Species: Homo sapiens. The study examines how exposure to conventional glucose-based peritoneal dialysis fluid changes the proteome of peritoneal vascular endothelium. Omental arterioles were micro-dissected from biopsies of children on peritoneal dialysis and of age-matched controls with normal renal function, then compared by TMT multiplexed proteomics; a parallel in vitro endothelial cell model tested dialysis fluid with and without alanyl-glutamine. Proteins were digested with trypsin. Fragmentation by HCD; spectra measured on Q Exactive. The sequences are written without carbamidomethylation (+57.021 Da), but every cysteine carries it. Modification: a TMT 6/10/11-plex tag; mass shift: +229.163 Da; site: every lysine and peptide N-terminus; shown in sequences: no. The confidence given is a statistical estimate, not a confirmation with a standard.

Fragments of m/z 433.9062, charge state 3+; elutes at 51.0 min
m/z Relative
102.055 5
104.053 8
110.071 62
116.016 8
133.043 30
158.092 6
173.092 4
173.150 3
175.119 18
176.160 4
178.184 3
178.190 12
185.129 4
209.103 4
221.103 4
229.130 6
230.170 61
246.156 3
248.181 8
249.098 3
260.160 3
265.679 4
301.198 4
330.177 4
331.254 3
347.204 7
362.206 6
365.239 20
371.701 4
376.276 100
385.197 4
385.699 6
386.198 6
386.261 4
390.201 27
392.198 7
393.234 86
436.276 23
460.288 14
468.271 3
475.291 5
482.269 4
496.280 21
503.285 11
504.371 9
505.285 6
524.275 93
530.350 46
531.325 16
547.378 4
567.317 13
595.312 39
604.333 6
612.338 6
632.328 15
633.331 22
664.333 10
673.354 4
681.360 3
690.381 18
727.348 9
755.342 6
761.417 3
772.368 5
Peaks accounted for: immonium E = 102.055 | immonium H = 110.071 | immonium C(cam) = 133.043 | y(1)-NH3 = 158.092 | y(1) = 175.119 | y(2)-NH3 = 229.130 | tag ion = 230.170 | y(2) = 246.156 | y(3)-NH3 = 330.177 | y(3) = 347.204 | a(1) = 362.206 | b(4)++ = 385.197 | b(1) = 390.201 | y(4) = 460.288 | a(2) = 475.291 | b(2) = 503.285 | y(5) = 531.325 | a(3) = 604.333 | b(3) = 632.328
Leading candidate: CLEHALTAR
Estimated confidence: very high
Mods: only the fixed ones
Chemical formula: C52[13C]4H95N16[15N]O16S
Intensity explained: 32%
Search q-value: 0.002
Protein's organism: Homo sapiens